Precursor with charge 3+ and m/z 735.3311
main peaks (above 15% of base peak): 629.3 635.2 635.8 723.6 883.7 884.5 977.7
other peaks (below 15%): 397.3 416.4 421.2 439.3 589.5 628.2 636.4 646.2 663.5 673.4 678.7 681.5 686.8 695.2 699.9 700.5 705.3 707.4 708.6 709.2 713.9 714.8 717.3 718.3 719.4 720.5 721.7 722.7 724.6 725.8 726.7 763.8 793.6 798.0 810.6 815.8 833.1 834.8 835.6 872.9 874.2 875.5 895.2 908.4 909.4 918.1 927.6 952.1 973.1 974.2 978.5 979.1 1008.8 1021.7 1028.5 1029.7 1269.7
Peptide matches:
* WDHPGQNTSC[+57.0215]LDDFDRIK: firm, 99%
Molecular formula: C94H138N28O32S; Share of listed intensity explained: 36%; Backbone bonds with an ion: 8 of 17; Observed mass: 2202.971 Da; Order taken from the database: W1-D2, G5-C10, D13-D15, I17-K18
Peak annotations:
416.4 y3
793.6 y6
908.4 y7
1021.7 y8
834.8 y14(2+)
883.7 y15(2+)
589.5 y15(3+)
952.1 y16(2+)
439.3 b3
895.2 b15(2+)
973.1 b16(2+)
421.2 b3-H2O
635.2 y10(2+) or y16(3+)
909.4 y7 isotope

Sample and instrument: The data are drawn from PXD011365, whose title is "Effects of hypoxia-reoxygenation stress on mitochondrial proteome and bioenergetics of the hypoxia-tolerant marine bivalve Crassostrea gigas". Species sampled: Magallana gigas. Peptides were generated by digestion with trypsin. MS2 resolution: low (0.5 m/z tolerance).